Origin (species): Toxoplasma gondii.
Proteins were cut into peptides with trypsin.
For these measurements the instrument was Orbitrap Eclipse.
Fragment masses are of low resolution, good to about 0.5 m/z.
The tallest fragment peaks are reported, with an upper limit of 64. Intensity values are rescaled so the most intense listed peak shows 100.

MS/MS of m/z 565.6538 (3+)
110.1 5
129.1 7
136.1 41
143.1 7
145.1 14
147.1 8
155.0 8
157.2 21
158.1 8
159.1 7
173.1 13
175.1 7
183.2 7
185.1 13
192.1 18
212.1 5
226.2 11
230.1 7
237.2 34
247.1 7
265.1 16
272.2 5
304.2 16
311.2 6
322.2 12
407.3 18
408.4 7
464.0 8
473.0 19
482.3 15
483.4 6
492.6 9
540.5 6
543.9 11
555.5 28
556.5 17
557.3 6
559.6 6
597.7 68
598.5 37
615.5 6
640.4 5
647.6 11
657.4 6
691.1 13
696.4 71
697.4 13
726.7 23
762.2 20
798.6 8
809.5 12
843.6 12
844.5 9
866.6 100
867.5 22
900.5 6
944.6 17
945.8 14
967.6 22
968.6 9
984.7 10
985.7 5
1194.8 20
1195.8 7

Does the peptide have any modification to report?
Negative.

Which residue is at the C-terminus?
Arginine, i.e. R.

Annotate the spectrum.
ion	m/z
a2	145.1
b2-H2O	155.0
y1-H2O	157.2
b2	173.1
y1	175.1
b3-H2O	226.2
y10-H2O^2	540.5
y5	555.5
y11^2	597.7
y12^2	647.6
y13^2	691.1
y14^2	726.7
y15^2	762.2
y7	798.6
y9-NH3	967.6
y9-NH3 13C	968.6
y9	984.7
y9 13C	985.7
y11	1194.8
y11 13C	1195.8

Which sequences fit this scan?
{"ATAASVPIGEKDPLLGR": "99%"}

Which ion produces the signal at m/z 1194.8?
The ion y11 accounts for m/z 1194.8: the last 11 residues (PIGEKDPLLGR), charge 1+.

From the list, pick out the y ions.
y1, y5, y7, y9, y11, y12, y13, y14 and y15.

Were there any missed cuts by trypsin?
The peptide has 1, after K11.

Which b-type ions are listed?
b2.